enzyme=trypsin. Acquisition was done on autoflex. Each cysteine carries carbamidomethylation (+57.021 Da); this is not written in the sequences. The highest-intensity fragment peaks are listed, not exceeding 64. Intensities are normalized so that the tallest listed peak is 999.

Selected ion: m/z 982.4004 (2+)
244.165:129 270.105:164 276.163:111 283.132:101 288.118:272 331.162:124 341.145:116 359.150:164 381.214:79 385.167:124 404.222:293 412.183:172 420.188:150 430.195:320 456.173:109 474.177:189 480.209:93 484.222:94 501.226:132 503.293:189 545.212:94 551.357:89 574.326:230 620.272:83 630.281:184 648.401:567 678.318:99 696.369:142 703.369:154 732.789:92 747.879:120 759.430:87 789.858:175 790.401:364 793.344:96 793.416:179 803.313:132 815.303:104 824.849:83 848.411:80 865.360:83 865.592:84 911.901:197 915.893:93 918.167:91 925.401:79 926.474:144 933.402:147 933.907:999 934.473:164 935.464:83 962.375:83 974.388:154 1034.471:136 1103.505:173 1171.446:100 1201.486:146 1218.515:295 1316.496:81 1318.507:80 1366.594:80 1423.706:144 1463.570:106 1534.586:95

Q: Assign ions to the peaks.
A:
ion	m/z
y(2) +TR	276.163
y(4) +GA	404.222
y(5) +V	503.293
y(6) +A	574.326
y(7) +E	703.369
y(8) +S	790.401
y(10) +DE	1034.471
y(11) +S[Phospho]	1201.486
y(12) +D	1316.496
y(13) +F	1463.570
y(14) +A	1534.586
y(15)^2 +A	803.313
b(3) +ASE	288.118
b(4) +A	359.150
b(5) +A	430.195
b(6) +A	501.226
y(11)-H3PO4	1103.505
y(12)-H3PO4	1218.515
y(16)-H3PO4^2	789.858
b(3)-H2O	270.105
b(4)-H2O	341.145
b(5)-H2O	412.183
b(7)-H2O	630.281
prec-H3PO4^2	933.402

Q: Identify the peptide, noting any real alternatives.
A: ASEAAAFDS[Phospho]DESEAVGATR, near certain